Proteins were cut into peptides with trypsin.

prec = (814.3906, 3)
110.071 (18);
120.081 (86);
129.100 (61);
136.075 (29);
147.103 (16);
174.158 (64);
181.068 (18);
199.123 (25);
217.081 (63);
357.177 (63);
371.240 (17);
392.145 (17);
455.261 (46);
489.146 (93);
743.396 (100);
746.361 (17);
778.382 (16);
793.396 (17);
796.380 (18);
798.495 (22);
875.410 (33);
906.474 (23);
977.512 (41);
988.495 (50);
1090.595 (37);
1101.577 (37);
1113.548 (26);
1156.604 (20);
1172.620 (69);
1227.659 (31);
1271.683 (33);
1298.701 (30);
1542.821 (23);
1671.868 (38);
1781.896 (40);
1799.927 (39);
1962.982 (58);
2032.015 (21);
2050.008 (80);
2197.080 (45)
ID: DEFSYQEMIAHLALNSHPNPK - very high, 99%
PTMs: none
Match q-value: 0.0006
Measured neutral mass: 2440.150 Da
Order taken from the database: D1-E2, M8-I9, N15-H17, P18-K21
Ion assignments:
110.071,imm H
120.081,imm F
129.100,y1-H2O
136.075,imm Y
217.081,a2
392.145,b3
455.261,y4
793.396,y7
906.474,y8
977.512,y9
1090.595,y10
1227.659,y11
1298.701,y12
1542.821,y14
1671.868,y15
1781.896,y16-H2O
1799.927,y16
1962.982,y17
2032.015,y18-H2O
2050.008,y18
2197.080,y19